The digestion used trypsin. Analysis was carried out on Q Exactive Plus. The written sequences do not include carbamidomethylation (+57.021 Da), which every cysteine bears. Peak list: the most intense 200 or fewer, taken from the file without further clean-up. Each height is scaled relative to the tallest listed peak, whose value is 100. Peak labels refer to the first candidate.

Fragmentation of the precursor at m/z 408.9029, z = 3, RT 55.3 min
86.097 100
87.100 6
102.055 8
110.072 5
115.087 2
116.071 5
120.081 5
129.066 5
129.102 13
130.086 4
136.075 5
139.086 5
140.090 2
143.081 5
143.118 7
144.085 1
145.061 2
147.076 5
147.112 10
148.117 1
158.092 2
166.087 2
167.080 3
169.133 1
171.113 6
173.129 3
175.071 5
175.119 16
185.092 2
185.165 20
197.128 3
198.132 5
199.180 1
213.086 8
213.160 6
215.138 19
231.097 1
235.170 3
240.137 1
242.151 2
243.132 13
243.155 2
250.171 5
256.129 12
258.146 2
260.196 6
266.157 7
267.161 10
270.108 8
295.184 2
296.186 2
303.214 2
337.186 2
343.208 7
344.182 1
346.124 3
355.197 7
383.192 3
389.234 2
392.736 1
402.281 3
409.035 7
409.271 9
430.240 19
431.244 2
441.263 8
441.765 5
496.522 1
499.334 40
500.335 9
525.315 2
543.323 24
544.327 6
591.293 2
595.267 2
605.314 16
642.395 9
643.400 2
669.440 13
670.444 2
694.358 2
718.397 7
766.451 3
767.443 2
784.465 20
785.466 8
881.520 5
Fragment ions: 175.12: y1 +R; 303.21: y2 +K; 402.28: y3 +V; 499.33: y4 +P; 250.17: y4^2; 669.44: y6 +GI; 784.47: y7 +D; 392.74: y7^2; 881.52: y8 +P; 441.26: y8^2; 243.13: b2 +IE; 344.18: b3 +T; 158.09: y1-17; 766.45: y7-18; 767.44: y7-17; 595.27: b6-18; 215.14: a2; 143.12: GI-28 internal; 169.13: PV-28 internal; 171.11: GI internal; 185.09: PD-28 internal; 197.13: PV internal; 213.09: PD internal; 231.10: ET internal; 270.11: PDG internal; 383.19: PDGI internal; 86.10: Imm-L/I; 102.06: Imm-E; 87.10: Imm-L/I+i; 441.77: y8^2+i; 500.34: y4+i; 670.44: y6+i; 785.47: y7+i
Sequence: IETPDGIPVKR - 0.99
Theoretical neutral mass: 1223.6874 Da; Precursor error: -0.4 ppm; Protein: Complement C3 (C3, Q2UVX4); Location: 166-176; Order not shown by the fragments: I1-E2, G6-I7